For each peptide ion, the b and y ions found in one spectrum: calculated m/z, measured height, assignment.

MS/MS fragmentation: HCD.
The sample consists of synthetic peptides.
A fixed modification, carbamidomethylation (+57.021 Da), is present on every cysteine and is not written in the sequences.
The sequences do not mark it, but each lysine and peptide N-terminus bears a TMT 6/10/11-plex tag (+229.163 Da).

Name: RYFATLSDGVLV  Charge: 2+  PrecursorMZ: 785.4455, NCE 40
592.319, int 1.00 = b8(2+)
620.830, int 0.83 = b9(2+)
1183.631, int 0.34 = b8
1240.652, int 0.32 = b9
231.170, int 0.18 = y2
491.290, int 0.15 = b6(2+)
534.806, int 0.12 = b7(2+)
1184.620, int 0.11 = y11
868.488, int 0.09 = b5
670.364, int 0.08 = b10(2+)
386.271, int 0.07 = b1
767.440, int 0.04 = b4
118.086, int 0.03 = y1
981.572, int 0.03 = b6
1339.721, int 0.03 = b10
549.335, int 0.02 = b2
696.403, int 0.02 = b3
1068.604, int 0.02 = b7
726.906, int 0.01 = b11(2+)

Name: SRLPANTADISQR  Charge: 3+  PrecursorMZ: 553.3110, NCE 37
578.320, int 1.00 = b9(2+)
503.294, int 0.46 = y4
175.119, int 0.21 = y1
618.321, int 0.19 = y5
689.358, int 0.16 = y6
237.155, int 0.14 = b2(2+)
634.862, int 0.13 = b10(2+)
790.405, int 0.11 = y7
485.288, int 0.10 = b7(2+)
678.378, int 0.10 = b11(2+)
390.210, int 0.09 = y3
904.448, int 0.09 = y8
1072.538, int 0.09 = y10
742.407, int 0.07 = b12(2+)
434.764, int 0.06 = b6(2+)
520.806, int 0.06 = b8(2+)
975.485, int 0.04 = y9
1155.632, int 0.04 = b9
303.178, int 0.03 = y2
293.697, int 0.02 = b3(2+)
377.742, int 0.02 = b5(2+)
473.303, int 0.02 = b2
868.520, int 0.02 = b6
1185.622, int 0.02 = y11
342.224, int 0.01 = b4(2+)
536.773, int 0.01 = y10(2+)
586.387, int 0.01 = b3
754.477, int 0.01 = b5

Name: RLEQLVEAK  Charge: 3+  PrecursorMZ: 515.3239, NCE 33
576.355, int 1.00 = y3
447.313, int 0.68 = y2
435.274, int 0.54 = b5(2+)
376.276, int 0.43 = y1
378.732, int 0.43 = b4(2+)
484.808, int 0.39 = b6(2+)
675.424, int 0.39 = y4
549.329, int 0.36 = b7(2+)
314.703, int 0.32 = b3(2+)
869.541, int 0.14 = b5
788.508, int 0.11 = y5
193.639, int 0.07 = b1(2+)
584.848, int 0.07 = b8(2+)
628.398, int 0.07 = b3
756.457, int 0.07 = b4
916.567, int 0.07 = y6
968.609, int 0.04 = b6

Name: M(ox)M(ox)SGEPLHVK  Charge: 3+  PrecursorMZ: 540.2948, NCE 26
306.705, int 1.00 = y3(2+)
475.344, int 0.90 = y2
411.774, int 0.75 = y5(2+)
376.276, int 0.61 = y1
797.337, int 0.60 = b5
572.770, int 0.54 = b8(2+)
612.403, int 0.48 = y3
1007.474, int 0.35 = b7
622.304, int 0.18 = b9(2+)
822.540, int 0.08 = y5
725.487, int 0.07 = y4
611.273, int 0.05 = b3
668.294, int 0.05 = b4
363.247, int 0.03 = y4(2+)
524.241, int 0.03 = b2
504.806, int 0.02 = y7(2+)
621.839, int 0.02 = y9(2+)
377.206, int 0.01 = b1
548.322, int 0.01 = y8(2+)

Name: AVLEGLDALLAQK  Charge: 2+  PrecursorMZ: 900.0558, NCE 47
301.207, int 1.00 = b1
400.276, int 0.65 = b2
513.360, int 0.24 = b3
376.276, int 0.23 = y1
927.535, int 0.23 = b7
642.402, int 0.18 = b4
699.424, int 0.14 = b5
575.371, int 0.12 = y3
504.334, int 0.11 = y2
998.572, int 0.09 = b8
688.456, int 0.05 = y4
812.508, int 0.04 = b6
700.422, int 0.03 = y11(2+)
801.540, int 0.02 = y5
872.577, int 0.02 = y6
1111.656, int 0.02 = b9

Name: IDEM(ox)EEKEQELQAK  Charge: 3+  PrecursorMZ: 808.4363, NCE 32
458.281, int 1.00 = b2
376.276, int 0.80 = y1
447.313, int 0.80 = y2
716.432, int 0.80 = y8(2+)
575.371, int 0.60 = y3
688.456, int 0.60 = y4
343.254, int 0.40 = b1
587.324, int 0.40 = b3
780.953, int 0.40 = y9(2+)
817.498, int 0.40 = y5
868.427, int 0.40 = b10(2+)
945.557, int 0.40 = y6
739.876, int 0.20 = b8(2+)
845.475, int 0.20 = y10(2+)
983.514, int 0.20 = y12(2+)
1074.599, int 0.20 = y7

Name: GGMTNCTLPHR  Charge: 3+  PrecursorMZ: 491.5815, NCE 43
409.231, int 1.00 = y3
175.119, int 0.67 = y1
475.254, int 0.67 = b3
344.213, int 0.40 = b2
576.301, int 0.33 = b4
392.200, int 0.24 = y6(2+)
690.344, int 0.23 = b5
312.178, int 0.22 = y2
522.315, int 0.21 = y4
623.362, int 0.18 = y5
205.119, int 0.13 = y3(2+)
287.192, int 0.06 = b1
783.393, int 0.06 = y6
850.375, int 0.04 = b6
897.436, int 0.02 = y7
156.593, int 0.01 = y2(2+)
951.423, int 0.01 = b7

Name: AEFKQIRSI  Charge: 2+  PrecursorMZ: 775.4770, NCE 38
666.414, int 1.00 = b7(2+)
430.250, int 0.67 = b2
301.207, int 0.60 = b1
560.856, int 0.53 = y7(2+)
531.821, int 0.42 = b5(2+)
1120.704, int 0.36 = y7
1249.747, int 0.30 = y8
588.363, int 0.28 = b6(2+)
709.930, int 0.26 = b8(2+)
616.378, int 0.23 = y5
375.235, int 0.22 = y3
488.319, int 0.21 = y4
577.318, int 0.15 = b3
1062.635, int 0.15 = b5
625.377, int 0.14 = y8(2+)
934.576, int 0.12 = b4
973.636, int 0.12 = y6
467.792, int 0.11 = b4(2+)
1175.719, int 0.09 = b6
487.321, int 0.03 = y6(2+)

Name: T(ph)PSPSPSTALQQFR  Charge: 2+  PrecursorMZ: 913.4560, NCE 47
175.119, int 1.00 = y1
411.184, int 0.23 = b1
1047.558, int 0.21 = y9
322.187, int 0.18 = y2
1231.643, int 0.17 = y11
450.246, int 0.14 = y3
762.426, int 0.13 = y6
578.305, int 0.12 = y4
1415.728, int 0.11 = y13
691.389, int 0.10 = y5
863.473, int 0.08 = y7
1318.675, int 0.08 = y12
950.505, int 0.07 = y8
1134.590, int 0.06 = y10
432.240, int 0.03 = y7(2+)
708.367, int 0.03 = y13(2+)
779.354, int 0.03 = b5

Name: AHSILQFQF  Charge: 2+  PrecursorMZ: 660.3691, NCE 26
440.266, int 1.00 = b6(2+)
577.830, int 0.72 = b8(2+)
879.525, int 0.71 = b6
751.466, int 0.52 = b5
513.800, int 0.51 = b7(2+)
1026.593, int 0.47 = b7
638.382, int 0.34 = b4
294.145, int 0.16 = y2
376.237, int 0.14 = b5(2+)
441.213, int 0.13 = y3
525.298, int 0.09 = b3
319.695, int 0.08 = b4(2+)
438.266, int 0.07 = b2
682.356, int 0.03 = y5
301.207, int 0.02 = b1
166.086, int 0.01 = y1

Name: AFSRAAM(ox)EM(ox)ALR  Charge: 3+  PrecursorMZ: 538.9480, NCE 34
175.119, int 1.00 = y1
346.208, int 0.33 = b4(2+)
359.240, int 0.22 = y3
555.284, int 0.22 = b8(2+)
301.207, int 0.17 = b1
448.276, int 0.17 = b2
506.276, int 0.17 = y4
490.763, int 0.11 = b7(2+)
535.308, int 0.11 = b3
635.318, int 0.11 = y5
288.203, int 0.06 = y2
417.245, int 0.06 = b6(2+)
628.802, int 0.06 = b9(2+)
664.320, int 0.06 = b10(2+)

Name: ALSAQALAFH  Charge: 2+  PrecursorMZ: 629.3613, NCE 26
156.077, int 1.00 = y1
303.145, int 0.40 = y2
374.182, int 0.13 = y3
955.577, int 0.11 = b8
771.456, int 0.10 = b6
884.540, int 0.06 = b7
700.419, int 0.05 = b5
301.207, int 0.04 = b1
1102.646, int 0.04 = b9
414.291, int 0.03 = b2
487.266, int 0.03 = y4
572.361, int 0.03 = b4
501.323, int 0.02 = b3
558.303, int 0.01 = y5